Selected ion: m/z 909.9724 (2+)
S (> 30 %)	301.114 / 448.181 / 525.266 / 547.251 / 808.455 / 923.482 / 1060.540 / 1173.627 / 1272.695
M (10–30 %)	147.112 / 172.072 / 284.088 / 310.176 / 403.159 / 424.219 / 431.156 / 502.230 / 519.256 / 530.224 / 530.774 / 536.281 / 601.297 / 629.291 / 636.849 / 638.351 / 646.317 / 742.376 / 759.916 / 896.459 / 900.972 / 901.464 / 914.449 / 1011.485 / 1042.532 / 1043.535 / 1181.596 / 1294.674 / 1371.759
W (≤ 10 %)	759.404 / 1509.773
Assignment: GNEFVVIHN(deam)GIITNYK
Probability: 99%
PTMs: deamidation on N9 | Formula: C83H127N21O25 | Error: -0.5 ppm | Intensity explained: 94% | Bonds covered: 13 of 15 | Source protein: Glutamine--fructose-6-phosphate aminotransferase [isomerizing] 2 (GFPT2, O94808) | Precursor neutral mass: 1817.930 Da
Fragment ions:
m/z 147.112: y1+
m/z 310.176: y2+
m/z 424.219: y3+
m/z 525.266: y4+
m/z 638.351: y5+
m/z 808.455: y7+
m/z 923.482: y8+
m/z 1060.540: y9+
m/z 530.774: y9++
m/z 1173.627: y10+
m/z 1272.695: y11+
m/z 636.849: y11++
m/z 1371.759: y12+
m/z 759.916: y13++
m/z 172.072: b2+
m/z 301.114: b3+
m/z 448.181: b4+
m/z 547.251: b5+
m/z 646.317: b6+
m/z 759.404: b7+
m/z 896.459: b8+
m/z 1011.485: b9+
m/z 1181.596: b11+
m/z 1294.674: b12+
m/z 1509.773: b14+
m/z 1042.532: y9-H2O+
m/z 284.088: b3-NH3+
m/z 431.156: b4-NH3+
m/z 530.224: b5-NH3+
m/z 629.291: b6-NH3+
m/z 742.376: b7-NH3+
m/z 519.256: a5+
m/z 900.972: precursor-H2O++
m/z 901.464: precursor-NH3++
m/z 1043.535: y9-H2O+ isotope

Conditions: The sample comes from Homo sapiens. The peptides result from digestion with trypsin. Fragmentation was carried out by HCD.